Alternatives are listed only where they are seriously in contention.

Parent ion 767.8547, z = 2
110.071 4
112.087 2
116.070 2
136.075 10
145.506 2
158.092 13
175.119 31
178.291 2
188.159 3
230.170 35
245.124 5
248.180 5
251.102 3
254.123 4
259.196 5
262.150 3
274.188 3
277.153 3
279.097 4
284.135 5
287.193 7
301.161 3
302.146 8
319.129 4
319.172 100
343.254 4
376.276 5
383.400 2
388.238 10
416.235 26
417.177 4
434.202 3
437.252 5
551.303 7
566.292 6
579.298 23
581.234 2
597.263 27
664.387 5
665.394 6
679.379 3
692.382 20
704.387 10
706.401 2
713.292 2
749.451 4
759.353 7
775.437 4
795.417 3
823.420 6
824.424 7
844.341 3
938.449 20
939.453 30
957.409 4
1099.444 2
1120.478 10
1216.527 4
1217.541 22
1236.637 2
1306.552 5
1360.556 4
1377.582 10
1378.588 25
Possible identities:
  [TMT6plex]-GEYLMDYDGSR | very strong
Modifications: a TMT 6/10/11-plex tag on the N-terminus
Elemental formula: C63[13C]4H100N15[15N]O23S
Theoretical neutral mass: 1533.6972 Da
Explained intensity: 64%
Bonds covered: 10 of 10
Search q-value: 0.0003
Measured neutral mass: 1533.695 Da
Annotation: y1 175.119, y2 262.150, y3 319.172, y4 434.202, y5 597.263, b1 287.193, b2 416.235, b3 579.298, b4 692.382, b5 823.420, b6 938.449, b8 1216.527, y1-NH3 158.092, y2-NH3 245.124, y3-H2O 301.161, y3-NH3 302.146, y4-NH3 417.177, a1 259.196, a2 388.238, a3 551.303, a4 664.387, int. DY-CO 251.102, int. YL 277.153, int. DY 279.097, imm R-NH3 112.087, imm Y 136.075, whole tag 230.170

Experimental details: The study's record names Homo sapiens and Mus musculus. Sample details: method: TMT isobaric labelling, high pH reversed-phase fractionation, nanoLC-MS/MS DDA; fraction: fraction 7. Protein cleavage by trypsin. Fragmentation technique: HCD.